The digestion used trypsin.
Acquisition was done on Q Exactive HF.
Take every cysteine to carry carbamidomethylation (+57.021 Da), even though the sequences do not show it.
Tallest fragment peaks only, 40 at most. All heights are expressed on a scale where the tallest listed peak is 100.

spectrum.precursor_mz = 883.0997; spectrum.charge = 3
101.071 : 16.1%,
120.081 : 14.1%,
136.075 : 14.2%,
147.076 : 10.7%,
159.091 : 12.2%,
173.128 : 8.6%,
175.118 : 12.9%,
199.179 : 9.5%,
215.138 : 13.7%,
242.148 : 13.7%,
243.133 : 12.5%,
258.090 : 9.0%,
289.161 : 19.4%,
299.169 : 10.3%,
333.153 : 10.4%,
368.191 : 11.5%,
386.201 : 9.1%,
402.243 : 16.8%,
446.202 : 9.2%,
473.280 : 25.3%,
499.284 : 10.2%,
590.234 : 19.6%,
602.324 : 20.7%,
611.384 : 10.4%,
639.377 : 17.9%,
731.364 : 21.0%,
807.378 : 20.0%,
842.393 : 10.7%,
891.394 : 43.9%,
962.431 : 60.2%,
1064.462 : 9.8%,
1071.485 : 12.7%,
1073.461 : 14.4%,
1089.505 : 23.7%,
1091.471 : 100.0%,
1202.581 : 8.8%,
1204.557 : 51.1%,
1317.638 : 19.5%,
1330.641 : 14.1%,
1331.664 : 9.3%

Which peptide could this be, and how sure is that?
LANSIDSTADTLQLIEACEEAINR
Reliability: 0.99

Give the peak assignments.
* 175.118 = y1
* 289.161 = y2
* 402.243 = y3
* 473.280 = y4
* 602.324 = y5
* 731.364 = y6
* 891.394 = y7
* 446.202 = y7++
* 962.431 = y8
* 1091.471 = y9
* 1204.557 = y10
* 1317.638 = y11
* 299.169 = b3
* 386.201 = b4
* 499.284 = b5
* 1089.505 = b11
* 1202.581 = b12
* 1330.641 = b13
* 1073.461 = y9-H2O
* 368.191 = b4-H2O
* 1071.485 = b11-H2O
* 215.138 = int. TL
* 242.148 = int. LQ
* 243.133 = int. IE
* 101.071 = imm. Q

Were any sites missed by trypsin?
The peptide contains none.

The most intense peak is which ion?
mz=1091.471; ion=y9; description=the last 9 residues (EACEEAINR), charge 1+

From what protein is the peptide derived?
Vinculin (LOC116293823, A0A6P8HPZ5, Actinia tenebrosa), residues 599 to 622.

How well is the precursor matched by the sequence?
From the calculated m/z, 883.1008, an error of -1.3 ppm follows.